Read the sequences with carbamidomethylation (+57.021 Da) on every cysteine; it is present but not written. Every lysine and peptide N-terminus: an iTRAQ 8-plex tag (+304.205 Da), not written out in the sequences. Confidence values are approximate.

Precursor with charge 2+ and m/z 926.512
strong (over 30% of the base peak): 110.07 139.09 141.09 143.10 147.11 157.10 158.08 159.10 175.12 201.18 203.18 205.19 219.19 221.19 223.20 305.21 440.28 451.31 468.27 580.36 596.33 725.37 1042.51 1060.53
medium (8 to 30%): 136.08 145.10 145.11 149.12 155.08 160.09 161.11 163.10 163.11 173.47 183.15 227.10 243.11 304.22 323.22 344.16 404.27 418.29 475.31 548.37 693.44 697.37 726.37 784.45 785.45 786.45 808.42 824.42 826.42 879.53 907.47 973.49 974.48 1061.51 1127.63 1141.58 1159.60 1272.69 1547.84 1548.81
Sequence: YQETFSVIEK
Assignment confidence: 0.99
Modified residues: only the fixed ones; Theoretical neutral mass: 1851.0239 Da; Explained intensity: 30%; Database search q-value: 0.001; Precursor neutral mass: 1851.009 Da; Order not shown by the fragments: none
Identified fragments: 136.08 (imm. Y) | 440.28 (y5(2+)) | 451.31 (y1) | 468.27 (b1) | 580.36 (y2) | 596.33 (b2) | 693.44 (y3) | 697.37 (a3) | 725.37 (b3) | 808.42 (b4-H2O) | 826.42 (b4) | 879.53 (y5) | 973.49 (b5) | 1042.51 (b6-H2O) | 1060.53 (b6) | 1141.58 (b7-H2O) | 1159.60 (b7) | 1272.69 (b8)

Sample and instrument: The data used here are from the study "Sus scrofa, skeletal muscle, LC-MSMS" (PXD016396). Taxon: Sus scrofa domesticus. Conditions of this sample: run type: fraction series; strain: Duroc x Landrace x Large White crossbred; material: longissimus dorsi skeletal muscle; multiplexed diets: control (1.31% lysine), lysine deficiency (0.83% lysine), lysine rescue, pooled reference; fraction: 12. enzyme=trypsin. Instrument used: Orbitrap Fusion. Fragmentation used: HCD.